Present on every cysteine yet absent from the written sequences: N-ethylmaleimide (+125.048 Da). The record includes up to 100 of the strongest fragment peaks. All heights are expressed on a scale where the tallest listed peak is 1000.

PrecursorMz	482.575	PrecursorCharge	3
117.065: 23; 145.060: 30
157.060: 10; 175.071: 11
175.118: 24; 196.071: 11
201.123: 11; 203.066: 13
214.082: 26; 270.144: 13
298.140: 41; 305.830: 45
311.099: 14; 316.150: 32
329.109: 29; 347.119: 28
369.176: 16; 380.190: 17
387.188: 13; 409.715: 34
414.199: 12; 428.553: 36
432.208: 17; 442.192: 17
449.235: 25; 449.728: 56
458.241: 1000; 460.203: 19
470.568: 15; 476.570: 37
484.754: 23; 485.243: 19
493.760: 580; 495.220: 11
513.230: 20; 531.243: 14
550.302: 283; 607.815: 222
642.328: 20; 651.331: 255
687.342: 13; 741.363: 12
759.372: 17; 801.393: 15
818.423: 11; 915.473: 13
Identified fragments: 117.065 -> a2; 145.060 -> b2; 157.060 -> int SS-H2O; 175.071 -> int SS; 175.118 -> y1; 203.066 -> int SD; 214.082 -> b3-H2O; 298.140 -> int SDL-H2O; 316.150 -> int SDL; 329.109 -> b4-H2O; 347.119 -> b4; 387.188 -> int SDLA; 409.715 -> y9++; 432.208 -> a5; 442.192 -> b5-H2O; 449.235 -> y10-H2O++; 449.728 -> y10-NH3++; 458.241 -> y10++; 460.203 -> b5; 476.570 -> parent-H2O+++; 484.754 -> y11-H2O++; 485.243 -> y11-NH3++; 493.760 -> y11++; 513.230 -> b6-H2O; 531.243 -> b6; 550.302 -> y12++; 607.815 -> y13++; 642.328 -> y14-H2O++; 651.331 -> y14++; 801.393 -> y9-NH3; 818.423 -> y9; 915.473 -> y10
What it could be:
#1 GSSDLAPGGSASAGRR (high)
Modifications: none
Theoretical neutral mass: 1444.7019 Da
Bond coverage: 7 of 15
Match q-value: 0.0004

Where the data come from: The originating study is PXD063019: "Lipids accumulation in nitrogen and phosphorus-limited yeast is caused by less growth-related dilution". The study's record names Yarrowia lipolytica and Rhodotorula toruloides. Sample conditions: strain: IFO0880; material: cells; method: label-free data-dependent acquisition, Orbitrap Fusion Lumos. Enzyme used for proteolysis: trypsin. MS2 fragmentation method: HCD.